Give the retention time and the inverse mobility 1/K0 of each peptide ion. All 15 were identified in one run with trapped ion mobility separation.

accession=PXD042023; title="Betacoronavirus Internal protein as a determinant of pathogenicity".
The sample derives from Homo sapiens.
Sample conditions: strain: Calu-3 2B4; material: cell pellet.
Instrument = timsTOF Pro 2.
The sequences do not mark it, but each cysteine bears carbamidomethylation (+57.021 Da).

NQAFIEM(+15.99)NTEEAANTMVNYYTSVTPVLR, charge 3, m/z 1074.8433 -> 1/K0 1.241, RT 51.6 min
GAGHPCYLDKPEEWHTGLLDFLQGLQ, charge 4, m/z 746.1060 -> 1/K0 0.861, RT 51.3 min
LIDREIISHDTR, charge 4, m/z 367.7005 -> 1/K0 0.735, RT 20.1 min
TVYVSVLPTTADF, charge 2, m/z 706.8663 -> 1/K0 0.993, RT 51.0 min
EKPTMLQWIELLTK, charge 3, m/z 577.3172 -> 1/K0 0.795, RT 53.1 min
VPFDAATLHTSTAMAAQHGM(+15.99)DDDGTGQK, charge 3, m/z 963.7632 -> 1/K0 1.054, RT 30.1 min
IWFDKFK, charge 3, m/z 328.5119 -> 1/K0 0.707, RT 34.1 min
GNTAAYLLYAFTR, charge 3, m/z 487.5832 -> 1/K0 0.799, RT 49.0 min
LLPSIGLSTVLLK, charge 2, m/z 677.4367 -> 1/K0 1.060, RT 50.3 min
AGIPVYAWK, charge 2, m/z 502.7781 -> 1/K0 0.825, RT 36.4 min
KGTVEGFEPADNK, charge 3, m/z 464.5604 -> 1/K0 0.720, RT 15.9 min
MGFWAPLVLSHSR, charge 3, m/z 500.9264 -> 1/K0 0.832, RT 44.3 min
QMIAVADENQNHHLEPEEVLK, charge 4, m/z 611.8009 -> 1/K0 0.927, RT 33.0 min
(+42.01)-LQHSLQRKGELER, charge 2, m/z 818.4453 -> 1/K0 1.161, RT 54.8 min
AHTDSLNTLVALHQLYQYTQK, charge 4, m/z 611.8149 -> 1/K0 0.863, RT 42.7 min